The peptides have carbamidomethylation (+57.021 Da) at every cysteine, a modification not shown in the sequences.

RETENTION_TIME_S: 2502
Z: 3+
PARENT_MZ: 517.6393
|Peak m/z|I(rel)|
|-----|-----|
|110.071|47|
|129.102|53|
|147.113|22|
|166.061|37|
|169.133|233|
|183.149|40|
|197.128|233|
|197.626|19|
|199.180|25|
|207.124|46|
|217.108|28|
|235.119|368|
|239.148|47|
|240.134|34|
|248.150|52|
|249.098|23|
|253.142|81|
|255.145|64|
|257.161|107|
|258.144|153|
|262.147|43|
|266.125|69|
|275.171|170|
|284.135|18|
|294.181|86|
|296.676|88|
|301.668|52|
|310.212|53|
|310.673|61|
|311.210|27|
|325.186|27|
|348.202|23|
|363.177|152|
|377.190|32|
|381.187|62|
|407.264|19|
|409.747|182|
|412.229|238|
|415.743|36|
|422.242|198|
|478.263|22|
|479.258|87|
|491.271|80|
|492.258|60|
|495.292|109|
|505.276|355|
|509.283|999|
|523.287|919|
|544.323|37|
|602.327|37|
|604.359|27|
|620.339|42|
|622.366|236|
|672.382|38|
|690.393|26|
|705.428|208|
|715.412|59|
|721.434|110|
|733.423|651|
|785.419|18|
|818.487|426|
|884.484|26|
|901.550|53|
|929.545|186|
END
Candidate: PPVQTPLPVIPHQK, probability 98%
Mods: none | Monoisotopic mass: 1549.8980 Da | Error: -1.3 ppm | Backbone bonds with an ion: 11 of 13 | From protein: LIM domain-binding protein 3 (LDB3, O75112) | Neutral mass: 1549.896 Da
Labelled peaks: {"110.07": "H immonium", "129.10": "y1-H2O", "147.11": "y1", "169.13": "internal-PV-CO", "197.13": "internal-PV", "207.12": "internal-PH-CO", "235.12": "internal-PH", "255.15": "y4 2+", "257.16": "y2-H2O", "258.14": "y2-NH3", "266.13": "internal-HQ", "275.17": "y2", "294.18": "b3", "310.21": "internal-LPV", "325.19": "internal-PVQ", "348.20": "internal-IPH", "363.18": "internal-PHQ", "407.26": "internal-PLPV", "409.75": "y7 2+", "412.23": "y3", "422.24": "b4", "491.27": "y4-H2O", "492.26": "y4-NH3", "495.29": "a5", "505.28": "b5-H2O", "509.28": "y4", "523.29": "b5", "544.32": "internal-PVIPH", "602.33": "b6-H2O", "620.34": "b6", "622.37": "y5", "672.38": "internal-PVIPHQ", "705.43": "a7", "715.41": "b7-H2O", "721.43": "y6", "733.42": "b7", "818.49": "y7", "901.55": "a9", "929.55": "b9"}

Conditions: Organism: Homo sapiens. Ion dissociation was performed by HCD.